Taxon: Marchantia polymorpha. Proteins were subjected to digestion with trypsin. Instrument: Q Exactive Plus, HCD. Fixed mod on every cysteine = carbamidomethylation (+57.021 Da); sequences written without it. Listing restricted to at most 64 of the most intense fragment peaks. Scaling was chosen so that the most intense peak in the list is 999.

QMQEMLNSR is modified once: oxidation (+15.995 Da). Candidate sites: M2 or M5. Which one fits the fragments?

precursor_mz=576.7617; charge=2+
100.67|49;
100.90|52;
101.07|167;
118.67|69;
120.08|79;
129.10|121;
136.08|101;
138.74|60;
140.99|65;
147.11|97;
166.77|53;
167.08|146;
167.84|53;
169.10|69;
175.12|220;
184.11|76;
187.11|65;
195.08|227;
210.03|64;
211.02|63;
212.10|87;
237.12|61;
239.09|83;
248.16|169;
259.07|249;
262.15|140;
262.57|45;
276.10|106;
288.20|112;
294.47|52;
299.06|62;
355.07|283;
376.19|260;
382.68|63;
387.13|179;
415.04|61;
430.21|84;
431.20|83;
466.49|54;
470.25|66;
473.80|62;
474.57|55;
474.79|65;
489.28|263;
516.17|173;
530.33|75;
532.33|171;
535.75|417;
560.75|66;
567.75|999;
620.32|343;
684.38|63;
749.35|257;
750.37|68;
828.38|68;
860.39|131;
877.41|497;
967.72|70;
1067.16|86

It is on M2, making the peptide QM(+15.99)QEMLNSR. The ions y5 at 620.32, y6 at 749.35 and y7 at 877.41 fit M2 and not M5.

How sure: 99%
Fragment assignments:
101.07  a1
175.12  y1
212.10  b2-64
259.07  b2-17
262.15  y2
276.10  b2
376.19  y3
387.13  b3-17
430.21  y7-18^2
489.28  y4
516.17  b4-17
567.75  parent-18^2
620.32  y5
749.35  y6
860.39  y7-17
877.41  y7